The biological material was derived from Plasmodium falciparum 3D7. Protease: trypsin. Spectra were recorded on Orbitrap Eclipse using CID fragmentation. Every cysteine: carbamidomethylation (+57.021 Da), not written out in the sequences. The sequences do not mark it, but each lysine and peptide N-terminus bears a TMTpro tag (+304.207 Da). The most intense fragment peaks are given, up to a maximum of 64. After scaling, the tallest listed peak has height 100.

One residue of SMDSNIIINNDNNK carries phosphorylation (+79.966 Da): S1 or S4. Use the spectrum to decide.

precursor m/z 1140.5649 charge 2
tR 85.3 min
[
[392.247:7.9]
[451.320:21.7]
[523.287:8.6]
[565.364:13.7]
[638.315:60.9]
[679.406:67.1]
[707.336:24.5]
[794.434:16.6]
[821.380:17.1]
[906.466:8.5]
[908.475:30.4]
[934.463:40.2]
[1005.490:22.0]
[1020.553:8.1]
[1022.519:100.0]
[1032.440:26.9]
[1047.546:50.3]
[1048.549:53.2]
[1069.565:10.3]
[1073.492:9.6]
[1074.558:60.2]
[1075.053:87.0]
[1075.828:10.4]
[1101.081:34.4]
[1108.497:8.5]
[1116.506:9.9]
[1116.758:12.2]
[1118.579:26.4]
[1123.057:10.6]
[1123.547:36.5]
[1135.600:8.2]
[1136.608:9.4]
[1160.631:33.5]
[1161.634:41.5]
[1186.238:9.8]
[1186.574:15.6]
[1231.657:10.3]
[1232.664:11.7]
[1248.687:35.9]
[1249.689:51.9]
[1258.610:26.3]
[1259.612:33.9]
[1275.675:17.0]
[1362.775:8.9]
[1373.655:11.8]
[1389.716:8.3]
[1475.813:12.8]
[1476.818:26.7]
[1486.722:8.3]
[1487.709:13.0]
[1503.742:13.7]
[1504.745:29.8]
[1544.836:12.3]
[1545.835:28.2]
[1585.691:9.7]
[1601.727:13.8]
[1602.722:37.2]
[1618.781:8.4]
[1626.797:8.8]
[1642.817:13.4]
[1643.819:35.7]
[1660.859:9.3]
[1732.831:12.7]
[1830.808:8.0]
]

site: S4 | peptide: SMDS[+79.9663]NIIINNDNNK. Checked against b2 at 523.287, b3 at 638.315 and y11 at 1642.817: S4 fits, no fit for S1.

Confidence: 99%
Assigned peaks: 451.320 y1, 565.364 y2, 679.406 y3, 794.434 y4, 908.475 y5, 1022.519 y6, 1135.600 y7, 1248.687 y8, 1475.813 y10, 1642.817 y11, 392.247 b1, 523.287 b2, 638.315 b3, 1032.440 b6, 1258.610 b8, 1601.727 b11, 1005.490 y6-NH3, 1118.579 y7-NH3, 1231.657 y8-NH3, 1544.836 y11-H3PO4, 707.336 b4-H3PO4, 821.380 b5-H3PO4, 934.463 b6-H3PO4, 1047.546 b7-H3PO4, 1160.631 b8-H3PO4, 1503.742 b11-H3PO4, 1048.549 b7-H3PO4 isotope, 1136.608 y7 isotope, 1161.634 b8-H3PO4 isotope, 1232.664 y8-NH3 isotope, 1249.689 y8 isotope, 1259.612 b8 isotope